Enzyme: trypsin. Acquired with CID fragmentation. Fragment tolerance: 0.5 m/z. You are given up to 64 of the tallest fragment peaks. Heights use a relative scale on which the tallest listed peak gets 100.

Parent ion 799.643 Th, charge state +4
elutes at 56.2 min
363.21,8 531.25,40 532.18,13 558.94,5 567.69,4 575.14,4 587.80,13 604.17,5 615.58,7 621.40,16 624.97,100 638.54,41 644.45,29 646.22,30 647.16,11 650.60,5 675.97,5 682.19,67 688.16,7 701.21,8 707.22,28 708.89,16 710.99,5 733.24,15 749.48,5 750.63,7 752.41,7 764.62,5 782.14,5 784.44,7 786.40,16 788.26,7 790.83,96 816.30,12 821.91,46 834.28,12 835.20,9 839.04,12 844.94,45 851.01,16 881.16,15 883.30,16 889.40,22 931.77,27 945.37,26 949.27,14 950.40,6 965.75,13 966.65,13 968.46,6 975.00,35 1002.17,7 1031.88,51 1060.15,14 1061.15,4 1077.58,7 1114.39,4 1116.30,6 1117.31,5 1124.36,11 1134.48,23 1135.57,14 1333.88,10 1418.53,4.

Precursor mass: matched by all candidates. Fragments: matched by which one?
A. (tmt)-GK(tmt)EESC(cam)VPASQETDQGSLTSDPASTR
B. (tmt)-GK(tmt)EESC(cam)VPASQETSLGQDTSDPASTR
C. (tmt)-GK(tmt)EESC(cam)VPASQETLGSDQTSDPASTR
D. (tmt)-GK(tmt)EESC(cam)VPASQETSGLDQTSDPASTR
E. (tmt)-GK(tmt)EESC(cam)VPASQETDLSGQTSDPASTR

B.

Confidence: 0.99
Fragment ions: 363.21 y3 | 531.25 y5 | 646.22 y6 | 733.24 y7 | 834.28 y8 | 949.27 y9 | 1134.48 y11 | 567.69 y11++ | 644.45 b2 | 624.97 b7++ | 708.89 b9++ | 752.41 b10++ | 931.77 b13++ | 975.00 b14++ | 1031.88 b15++ | 1060.15 b16++ | 1124.36 b17++ | 1418.53 y14-NH3 | 816.30 y8-H2O or b11++ | 532.18 y5 isotope | 647.16 y6 isotope | 950.40 y9 isotope | 1135.57 y11 isotope